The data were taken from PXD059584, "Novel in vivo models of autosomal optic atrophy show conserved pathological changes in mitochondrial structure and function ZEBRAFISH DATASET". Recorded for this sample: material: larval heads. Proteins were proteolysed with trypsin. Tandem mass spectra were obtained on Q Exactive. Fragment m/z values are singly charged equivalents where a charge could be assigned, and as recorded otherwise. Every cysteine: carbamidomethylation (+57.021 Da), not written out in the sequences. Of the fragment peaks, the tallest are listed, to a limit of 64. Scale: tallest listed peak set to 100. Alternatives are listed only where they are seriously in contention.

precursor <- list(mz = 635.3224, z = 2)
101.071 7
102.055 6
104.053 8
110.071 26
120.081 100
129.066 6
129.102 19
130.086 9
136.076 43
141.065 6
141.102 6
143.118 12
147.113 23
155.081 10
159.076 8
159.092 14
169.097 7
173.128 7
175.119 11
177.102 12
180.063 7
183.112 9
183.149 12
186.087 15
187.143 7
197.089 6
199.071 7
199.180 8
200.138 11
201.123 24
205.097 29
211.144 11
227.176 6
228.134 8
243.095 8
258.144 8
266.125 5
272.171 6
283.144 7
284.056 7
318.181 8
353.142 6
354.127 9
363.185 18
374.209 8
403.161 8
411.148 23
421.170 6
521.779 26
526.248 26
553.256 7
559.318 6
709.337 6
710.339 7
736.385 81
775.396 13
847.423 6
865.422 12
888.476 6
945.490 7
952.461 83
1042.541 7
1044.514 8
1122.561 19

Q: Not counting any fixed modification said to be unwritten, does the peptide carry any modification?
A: No.

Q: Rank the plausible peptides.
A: FGISEPIYSEK
Confidence: almost certain, 99%

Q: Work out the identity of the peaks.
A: imm E = 102.055 | imm F = 120.081 | y1-H2O = 129.102 | y1-NH3 = 130.086 | imm Y = 136.076 | y1 = 147.113 | IS-CO internal = 173.128 | a2 = 177.102 | IS-H2O internal = 183.112 | PI-CO internal = 183.149 | IS internal = 201.123 | b2 = 205.097 | PI internal = 211.144 | y2-H2O = 258.144 | b3 = 318.181 | y3 = 363.185 | PIY internal = 374.209 | y4 = 526.248 | y6 = 736.385 | y7-H2O = 847.423 | y7 = 865.422 | y8 = 952.461 | y10 = 1122.561

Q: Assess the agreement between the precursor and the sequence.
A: Referenced to the computed m/z of 635.3217, the error is +1.1 ppm.

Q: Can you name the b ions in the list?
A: b2 and b3.

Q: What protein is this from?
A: Titin isoform X1 (ttn.2, A0AC58GHF7), residues 17769 to 17779.